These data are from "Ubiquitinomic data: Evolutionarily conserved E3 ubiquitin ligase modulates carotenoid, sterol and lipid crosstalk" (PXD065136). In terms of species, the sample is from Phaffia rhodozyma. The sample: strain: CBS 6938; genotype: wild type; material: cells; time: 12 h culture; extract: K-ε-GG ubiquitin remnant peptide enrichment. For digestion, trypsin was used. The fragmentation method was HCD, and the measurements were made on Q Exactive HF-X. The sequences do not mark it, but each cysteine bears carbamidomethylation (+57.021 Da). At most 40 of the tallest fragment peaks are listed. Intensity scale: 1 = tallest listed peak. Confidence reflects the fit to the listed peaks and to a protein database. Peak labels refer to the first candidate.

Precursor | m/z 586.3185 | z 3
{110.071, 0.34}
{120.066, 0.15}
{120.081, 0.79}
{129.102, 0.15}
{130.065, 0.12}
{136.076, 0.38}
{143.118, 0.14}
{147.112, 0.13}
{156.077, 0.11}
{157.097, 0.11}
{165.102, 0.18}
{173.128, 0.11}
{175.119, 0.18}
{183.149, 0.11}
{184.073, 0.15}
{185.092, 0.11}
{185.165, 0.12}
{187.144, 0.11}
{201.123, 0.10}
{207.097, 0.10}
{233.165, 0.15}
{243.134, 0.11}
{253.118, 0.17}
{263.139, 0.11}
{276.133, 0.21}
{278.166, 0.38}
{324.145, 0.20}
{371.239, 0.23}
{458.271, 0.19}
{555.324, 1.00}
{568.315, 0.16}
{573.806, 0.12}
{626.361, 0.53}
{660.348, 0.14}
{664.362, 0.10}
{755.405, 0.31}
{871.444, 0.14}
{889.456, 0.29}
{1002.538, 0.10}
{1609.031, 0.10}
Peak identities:
175.119,y_1 +R
371.239,y_3 +PV
458.271,y_4 +S
555.324,y_5 +P
278.166,y_5^2
626.361,y_6 +A
755.405,y_7 +E
660.348,b_5
889.456,b_7 +TQ
1002.538,b_8 +I
871.444,b_7-H2O
233.165,a_2
157.097,internal PS-CO
173.128,internal VT-CO
185.092,internal PS
201.123,internal VT
243.134,internal IE
110.071,immonium H
120.081,immonium F
136.076,immonium Y
Proposed peptide: FLYHVTQIEAPSPVR - 0.99
Calculated mass: 1755.9308 Da | Precursor mass error: +1.6 ppm | Explained intensity: 68% | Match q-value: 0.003 | Source protein: HAM1-like N-terminal domain-containing protein (A0A0F7SG25) | Peptide ends: one end was not made by the enzyme